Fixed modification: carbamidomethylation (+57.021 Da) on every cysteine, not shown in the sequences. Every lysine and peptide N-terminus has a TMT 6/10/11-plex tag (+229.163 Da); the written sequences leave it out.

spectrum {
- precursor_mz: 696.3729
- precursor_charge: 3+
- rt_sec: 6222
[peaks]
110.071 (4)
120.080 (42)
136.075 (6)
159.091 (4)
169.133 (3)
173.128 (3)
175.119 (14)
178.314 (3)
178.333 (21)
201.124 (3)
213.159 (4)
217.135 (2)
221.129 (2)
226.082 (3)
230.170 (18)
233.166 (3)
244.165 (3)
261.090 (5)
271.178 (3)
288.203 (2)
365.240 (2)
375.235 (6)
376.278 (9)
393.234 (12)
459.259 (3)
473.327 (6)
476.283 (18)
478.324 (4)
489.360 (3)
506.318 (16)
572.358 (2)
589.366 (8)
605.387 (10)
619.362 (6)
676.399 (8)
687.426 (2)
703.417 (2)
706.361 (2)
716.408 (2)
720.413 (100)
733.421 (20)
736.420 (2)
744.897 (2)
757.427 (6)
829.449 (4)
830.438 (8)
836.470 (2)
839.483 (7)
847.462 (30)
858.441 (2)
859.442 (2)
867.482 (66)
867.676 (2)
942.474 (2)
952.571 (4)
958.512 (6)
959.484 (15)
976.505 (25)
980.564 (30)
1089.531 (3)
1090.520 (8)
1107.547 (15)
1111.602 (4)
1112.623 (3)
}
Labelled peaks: imm. F 120.080, imm. Y 136.075, internal SI-CO 173.128, y1 175.119, internal SI 201.124, internal IV 213.159, cleaved tag 230.170, internal ME 261.090, y2-NH3 271.178, y2 288.203, a1 365.240, y3 375.235, b1 393.234, y4-NH3 459.259, y4 476.283, a2 478.324, b2 506.318, y5 589.366, b3 605.387, y6 676.399, b4 720.413, y7 733.421, y8-H2O 829.449, y8-NH3 830.438, a5 839.483, y8 847.462, b5 867.482, a6 952.571, y9-NH3 959.484, y9 976.505, b6 980.564, y10-H2O 1089.531, y10-NH3 1090.520, y10 1107.547, b7 1111.602
Interpretation: YIVDFLMENGSITSIR [very high, 99%]
Elemental formula: C91[13C]4H152N21[15N]O28S
Mass error: -0.1 ppm
Intensity explained: 82%
Bonds covered: 15 of 15
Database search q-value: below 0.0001
Protein: Translation initiation factor eIF2B subunit gamma (EIF2B3, Q9NR50)
Organism: Homo sapiens
Measured neutral mass: 2086.097 Da
Residues the ladder does not order: none

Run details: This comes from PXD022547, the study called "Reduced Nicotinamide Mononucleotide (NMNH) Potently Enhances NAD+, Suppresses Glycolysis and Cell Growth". Species of origin: Homo sapiens. Experimental condition: material: cultured cells. Proteolysis: trypsin. Instrument: Orbitrap Fusion Lumos, HCD.